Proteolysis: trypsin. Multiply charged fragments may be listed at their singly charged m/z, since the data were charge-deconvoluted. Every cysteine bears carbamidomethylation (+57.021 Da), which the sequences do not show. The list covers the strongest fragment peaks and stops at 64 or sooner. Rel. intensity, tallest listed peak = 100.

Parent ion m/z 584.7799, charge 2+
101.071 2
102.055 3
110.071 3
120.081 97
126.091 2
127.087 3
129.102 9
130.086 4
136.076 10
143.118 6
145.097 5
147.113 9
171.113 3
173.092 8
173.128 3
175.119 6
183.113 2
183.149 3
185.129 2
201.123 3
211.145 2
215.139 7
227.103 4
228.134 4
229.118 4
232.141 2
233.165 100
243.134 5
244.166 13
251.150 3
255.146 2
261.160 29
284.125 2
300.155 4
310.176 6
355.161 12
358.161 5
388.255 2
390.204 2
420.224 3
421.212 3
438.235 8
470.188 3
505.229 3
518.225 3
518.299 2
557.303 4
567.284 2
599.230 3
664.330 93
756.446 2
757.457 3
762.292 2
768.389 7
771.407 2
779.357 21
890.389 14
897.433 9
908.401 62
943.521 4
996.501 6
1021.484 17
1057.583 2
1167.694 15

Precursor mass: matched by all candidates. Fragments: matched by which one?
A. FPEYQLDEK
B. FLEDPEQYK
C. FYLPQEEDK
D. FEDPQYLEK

B = FLEDPEQYK. Ion types: b and y; matched: 2 for A, 10 for B, 2 for C and 2 for D.

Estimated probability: 0.99
Interpreted peaks: {"imm. Q": 101.07, "imm. E": 102.06, "imm. F": 120.08, "y1-H2O": 129.10, "y1-NH3": 130.09, "imm. Y": 136.08, "y1": 147.11, "LE-CO internal": 215.14, "PE internal": 227.10, "a2": 233.17, "LE internal": 243.13, "b2": 261.16, "y2": 310.18, "PEQ internal": 355.16, "LED internal": 358.16, "b3": 390.20, "y3-H2O": 420.22, "y3-NH3": 421.21, "y3": 438.24, "DPEQ internal": 470.19, "b4": 505.23, "PEQY internal": 518.23, "y5": 664.33, "y6": 779.36, "y7-H2O": 890.39, "y7": 908.40, "y8": 1021.48}